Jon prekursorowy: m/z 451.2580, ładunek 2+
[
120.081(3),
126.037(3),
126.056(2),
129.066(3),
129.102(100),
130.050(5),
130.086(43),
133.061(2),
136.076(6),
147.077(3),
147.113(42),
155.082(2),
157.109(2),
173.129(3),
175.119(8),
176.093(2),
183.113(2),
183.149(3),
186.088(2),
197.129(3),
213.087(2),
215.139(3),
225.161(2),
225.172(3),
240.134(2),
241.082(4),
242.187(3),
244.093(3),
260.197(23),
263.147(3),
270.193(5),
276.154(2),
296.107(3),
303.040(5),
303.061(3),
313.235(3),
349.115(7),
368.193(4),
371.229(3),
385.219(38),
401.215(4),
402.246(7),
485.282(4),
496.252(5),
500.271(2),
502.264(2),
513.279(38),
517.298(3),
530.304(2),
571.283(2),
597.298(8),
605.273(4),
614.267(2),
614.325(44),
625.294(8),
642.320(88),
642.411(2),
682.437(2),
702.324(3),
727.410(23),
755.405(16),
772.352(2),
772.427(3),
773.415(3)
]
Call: RLDQELK [less likely, 35%]; else RIDQELK [less likely, 35%]; else RVEQEIK [less likely, 20%]
Neutral mass: 900.501 Da
Identified fragments, taking the likeliest candidate: y1-H2O (129.102), y1-NH3 (130.086), y1 (147.113), y2-H2O (242.187), internal DQ (244.093), y2 (260.197), b2 (270.193), b3-NH3 (368.193), y3-H2O (371.229), b3 (385.219), a4 (485.282), b4-NH3 (496.252), y4-NH3 (500.271), b4 (513.279), y4 (517.298), a5 (614.325), b5-NH3 (625.294), b5 (642.320), a6 (727.410), b6 (755.405)

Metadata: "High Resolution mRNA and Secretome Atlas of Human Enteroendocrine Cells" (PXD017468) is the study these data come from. The biological source of the sample is Homo sapiens. The sample: material: organoid conditioned medium; treatment: forskolin; dose: 10 µM; time: 24 h secretion after 5 days differentiation; extract: 10 kDa filtrate, endogenous peptides. The proteins had been digested by trypsin. MS instrument: Q Exactive HF | fragmentation: HCD.